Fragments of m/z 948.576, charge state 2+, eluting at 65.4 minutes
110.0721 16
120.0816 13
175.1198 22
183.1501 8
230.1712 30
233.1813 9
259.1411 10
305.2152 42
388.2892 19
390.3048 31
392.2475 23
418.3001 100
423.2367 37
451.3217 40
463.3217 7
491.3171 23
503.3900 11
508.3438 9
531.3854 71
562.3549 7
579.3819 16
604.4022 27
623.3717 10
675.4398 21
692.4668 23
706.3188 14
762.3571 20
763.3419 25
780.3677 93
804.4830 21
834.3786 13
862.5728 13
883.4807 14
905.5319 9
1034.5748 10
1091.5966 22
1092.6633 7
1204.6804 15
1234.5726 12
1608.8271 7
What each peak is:
- 451.3217: y1 +K[TMTpro]
- 579.3819: y2 +Q
- 692.4668: y3 +L
- 862.5728: y5 +GI
- 1092.6633: y7 +TE
- 392.2475: b1 +[TMTpro]-S
- 491.3171: b2 +V
- 604.4022: b3 +L
- 675.4398: b4 +A
- 804.4830: b5 +E
- 905.5319: b6 +T
- 1034.5748: b7 +E
- 1091.5966: b8 +G
- 1204.6804: b9 +I
- 562.3549: y2-NH3
- 463.3217: a2
- 305.2152: whole tag
First choice: [TMTpro]-SVLAETEGILQK[TMTpro] (99%)
Theoretical neutral mass: 1895.1225 Da | Matched intensity: 36% | Backbone bonds with an ion: 11 of 11 | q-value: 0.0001 | Order not fixed by the main ion series: none

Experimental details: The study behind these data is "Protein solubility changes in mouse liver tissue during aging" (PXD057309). Derived from Mus musculus. Protein digestion was performed with trypsin. Run on Orbitrap Exploris 480, fragmented with HCD.